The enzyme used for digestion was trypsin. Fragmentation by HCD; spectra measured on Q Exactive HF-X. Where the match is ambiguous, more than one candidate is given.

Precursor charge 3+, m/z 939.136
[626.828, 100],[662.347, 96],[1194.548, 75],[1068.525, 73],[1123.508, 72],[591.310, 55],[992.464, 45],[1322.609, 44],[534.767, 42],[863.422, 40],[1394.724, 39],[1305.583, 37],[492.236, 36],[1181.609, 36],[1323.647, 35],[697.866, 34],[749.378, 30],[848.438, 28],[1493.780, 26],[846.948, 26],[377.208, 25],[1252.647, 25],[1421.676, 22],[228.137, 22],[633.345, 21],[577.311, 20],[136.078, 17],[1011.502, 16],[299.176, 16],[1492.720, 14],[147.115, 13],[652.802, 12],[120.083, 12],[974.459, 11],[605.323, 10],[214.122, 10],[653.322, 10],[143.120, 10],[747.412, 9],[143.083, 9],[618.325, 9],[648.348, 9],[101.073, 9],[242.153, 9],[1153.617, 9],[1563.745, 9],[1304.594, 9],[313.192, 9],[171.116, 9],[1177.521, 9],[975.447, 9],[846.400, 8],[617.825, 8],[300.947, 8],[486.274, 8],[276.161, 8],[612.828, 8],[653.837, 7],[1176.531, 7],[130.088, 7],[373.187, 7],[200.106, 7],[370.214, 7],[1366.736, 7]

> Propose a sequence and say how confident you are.
RTDLFSQYGIAAAVQAMENSGLDTEK - 99%

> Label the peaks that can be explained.
y1: 147.115
y2: 276.161
y3: 377.208
y4: 492.236
y5: 605.323
y6: 662.347
y7: 749.378
y8: 863.422
y9: 992.464
y10: 1123.508
y11: 1194.548
y12: 1322.609
y13: 1421.676
y14: 1492.720
y15: 1563.745
b3: 373.187
b4: 486.274
b5: 633.345
b7: 848.438
b8: 1011.502
b9: 1068.525
b9++: 534.767
b10: 1181.609
b10++: 591.310
b11: 1252.647
b11++: 626.828
b13: 1394.724
b13++: 697.866
b16++: 846.948
y1-NH3: 130.088
y8-NH3: 846.400
y9-H2O: 974.459
y9-NH3: 975.447
y11-H2O: 1176.531
y11-NH3: 1177.521
y12-H2O: 1304.594
y12-NH3: 1305.583
y12-H2O++: 652.802
b11-H2O++: 617.825
b12-NH3++: 653.837
a10: 1153.617
a13: 1366.736
internal AA: 143.083
internal GI-CO: 143.120
internal GI: 171.116
internal QA: 200.106
internal AAA: 214.122
internal VQ: 228.137
internal GIA: 242.153
internal AVQ: 299.176
internal GIAA: 313.192
internal AAVQ: 370.214
Imm-Q: 101.073
Imm-F: 120.083
Imm-Y: 136.078
b11-H2O++ isotope: 618.325

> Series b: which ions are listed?
b3, b4, b5, b7, b8, b9, b10, b11, b13 and b16.